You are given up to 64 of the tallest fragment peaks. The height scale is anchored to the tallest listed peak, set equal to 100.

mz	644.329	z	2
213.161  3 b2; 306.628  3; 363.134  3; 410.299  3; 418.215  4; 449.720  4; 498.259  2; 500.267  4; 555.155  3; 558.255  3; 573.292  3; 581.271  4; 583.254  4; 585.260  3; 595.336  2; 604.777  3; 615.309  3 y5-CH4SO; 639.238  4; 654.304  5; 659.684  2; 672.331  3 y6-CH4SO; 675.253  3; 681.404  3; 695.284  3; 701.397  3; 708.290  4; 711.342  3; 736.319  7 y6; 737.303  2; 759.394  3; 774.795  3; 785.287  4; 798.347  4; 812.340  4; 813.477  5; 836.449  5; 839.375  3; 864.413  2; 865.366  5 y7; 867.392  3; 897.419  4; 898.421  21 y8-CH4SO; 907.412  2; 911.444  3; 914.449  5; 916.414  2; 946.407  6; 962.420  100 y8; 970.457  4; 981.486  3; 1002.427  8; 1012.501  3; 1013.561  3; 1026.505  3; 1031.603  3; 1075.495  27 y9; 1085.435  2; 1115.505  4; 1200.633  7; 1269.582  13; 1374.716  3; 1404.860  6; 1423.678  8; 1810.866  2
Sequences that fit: {"LVLPEGDM[+15.9949]ELR": 0.90}
PTMs: oxidation on M8; Elemental formula: C55H94N14O19S; Theoretical neutral mass: 1286.6540 Da; Bond coverage: 4 of 10; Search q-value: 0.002; Neutral mass: 1286.643 Da; Residues whose order the peaks leave open: L1-V2, G6-R11

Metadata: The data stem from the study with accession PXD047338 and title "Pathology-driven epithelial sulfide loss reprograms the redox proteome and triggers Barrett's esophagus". The material is from Homo sapiens. Sample details: material: esophageal biopsy. Protease: trypsin. The mass spectrometer was timsTOF Pro 2.